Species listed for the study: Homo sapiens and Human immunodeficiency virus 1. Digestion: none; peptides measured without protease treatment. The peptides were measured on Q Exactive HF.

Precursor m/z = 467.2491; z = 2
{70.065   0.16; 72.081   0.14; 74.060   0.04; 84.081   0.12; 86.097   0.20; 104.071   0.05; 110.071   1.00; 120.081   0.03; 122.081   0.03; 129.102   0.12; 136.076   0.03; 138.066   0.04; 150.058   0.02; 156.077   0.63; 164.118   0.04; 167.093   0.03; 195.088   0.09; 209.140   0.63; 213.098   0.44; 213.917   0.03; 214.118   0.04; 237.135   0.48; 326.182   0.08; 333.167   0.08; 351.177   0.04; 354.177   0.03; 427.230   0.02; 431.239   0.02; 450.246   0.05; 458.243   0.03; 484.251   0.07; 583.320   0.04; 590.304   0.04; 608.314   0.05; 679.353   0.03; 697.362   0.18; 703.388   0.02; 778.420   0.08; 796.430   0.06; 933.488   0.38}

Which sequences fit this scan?
HVNVGTIGH
Probability: 99%

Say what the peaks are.
72.081 imm. V; 74.060 imm. T; 86.097 imm. L/I; 110.071 imm. H; 138.066 y1-H2O; 156.077 y1; 195.088 y2-H2O; 209.140 a2; 213.098 y2; 214.118 y4²⁺; 237.135 b2; 326.182 y3; 333.167 b3-H2O; 351.177 b3; 427.230 y4; 450.246 b4; 458.243 parent-H2O²⁺; 484.251 y5; 583.320 y6; 590.304 b6-H2O; 608.314 b6; 679.353 y7-H2O; 697.362 y7; 703.388 b7-H2O; 778.420 b8; 796.430 y8; 933.488 parent